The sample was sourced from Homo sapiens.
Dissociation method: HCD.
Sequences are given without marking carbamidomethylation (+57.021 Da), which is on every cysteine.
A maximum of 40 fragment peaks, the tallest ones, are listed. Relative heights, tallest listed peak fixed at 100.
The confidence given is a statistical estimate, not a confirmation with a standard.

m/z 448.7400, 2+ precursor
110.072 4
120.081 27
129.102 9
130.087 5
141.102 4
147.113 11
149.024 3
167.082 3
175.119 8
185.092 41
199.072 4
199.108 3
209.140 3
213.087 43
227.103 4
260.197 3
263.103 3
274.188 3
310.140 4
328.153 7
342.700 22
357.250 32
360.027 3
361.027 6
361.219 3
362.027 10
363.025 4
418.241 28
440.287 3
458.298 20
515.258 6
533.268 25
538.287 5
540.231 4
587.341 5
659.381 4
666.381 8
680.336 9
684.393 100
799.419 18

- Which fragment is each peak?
  147.113 y1; 260.197 y2; 357.250 y3; 458.298 y4; 587.341 y5; 684.393 y6; 342.700 y6++; 799.419 y7; 213.087 b2; 310.140 b3; 540.231 b5; 129.102 y1-H2O; 130.087 y1-NH3; 440.287 y4-H2O; 666.381 y6-H2O; 185.092 a2; 199.108 TP internal; 227.103 PE internal; 328.153 PET internal; 538.287 PETPL internal

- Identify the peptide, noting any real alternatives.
  PDPETPLK
How sure: confident